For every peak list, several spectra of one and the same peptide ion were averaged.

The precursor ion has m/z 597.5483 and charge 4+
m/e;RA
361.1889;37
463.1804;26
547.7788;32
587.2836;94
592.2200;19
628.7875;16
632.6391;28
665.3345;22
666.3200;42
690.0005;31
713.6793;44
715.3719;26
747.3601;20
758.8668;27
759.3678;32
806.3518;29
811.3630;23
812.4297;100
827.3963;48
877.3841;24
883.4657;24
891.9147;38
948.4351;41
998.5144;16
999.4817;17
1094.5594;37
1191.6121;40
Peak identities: 361.1889 is y2, 587.2836 is y4, 715.3719 is y5, 812.4297 is y6, 883.4657 is y7, 1094.5594 is y9, 547.7788 is y9++, 1191.6121 is y10, 758.8668 is y13++, 827.3963 is y14++, 891.9147 is y15++, 632.6391 is y16+++, 666.3200 is y17+++, 690.0005 is y18+++, 713.6793 is y19+++, 747.3601 is y20+++, 463.1804 is int. HGMH, 759.3678 is y13++ M+1
Top hit: FTAATLEHGMHPPNAPKPEWR, very high, 99%
Mods: none; Elemental formula: C108H159N31O29S; Monoisotopic mass: 2386.1641 Da; Matched intensity: 78%; Source protein: Phosphoenolpyruvate carboxylase 2 (PEP4, P51059); Location: 690-710; Species: Zea mays; Residues the ladder does not order: G9-H11, P13-N14, P18-E19, W20-R21

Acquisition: The specimen is from Zea mays. The fragments were produced by CID.